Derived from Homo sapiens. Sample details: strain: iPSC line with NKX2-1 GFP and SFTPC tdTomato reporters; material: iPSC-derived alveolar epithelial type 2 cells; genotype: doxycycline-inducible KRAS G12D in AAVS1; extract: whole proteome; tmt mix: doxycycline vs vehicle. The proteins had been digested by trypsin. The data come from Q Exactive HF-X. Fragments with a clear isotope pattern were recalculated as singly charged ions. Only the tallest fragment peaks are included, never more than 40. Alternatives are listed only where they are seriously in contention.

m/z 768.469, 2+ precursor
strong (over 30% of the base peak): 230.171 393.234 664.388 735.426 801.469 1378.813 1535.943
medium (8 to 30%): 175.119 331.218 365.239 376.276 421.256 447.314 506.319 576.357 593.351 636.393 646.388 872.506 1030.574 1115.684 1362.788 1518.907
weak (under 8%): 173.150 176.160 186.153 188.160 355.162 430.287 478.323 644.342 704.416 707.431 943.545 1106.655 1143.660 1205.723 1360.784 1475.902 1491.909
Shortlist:
1. (tmt)-TVVNK(tmt)DVFR 90%
Mods: a TMT 6/10/11-plex tag on the N-terminus and a TMT 6/10/11-plex tag on K5; Matched intensity: 36%; Protein: Large ribosomal subunit protein eL27 (RPL27, P61353); Protein's organism: Homo sapiens; Precursor neutral mass: 1534.923 Da
Labelled peaks:
m/z 175.119: y1
m/z 230.171: intact tag
m/z 331.218: b1
m/z 421.256: y3
m/z 430.287: b2
m/z 1106.655: y7
m/z 1115.684: b6
m/z 1205.723: y8
m/z 1535.943: p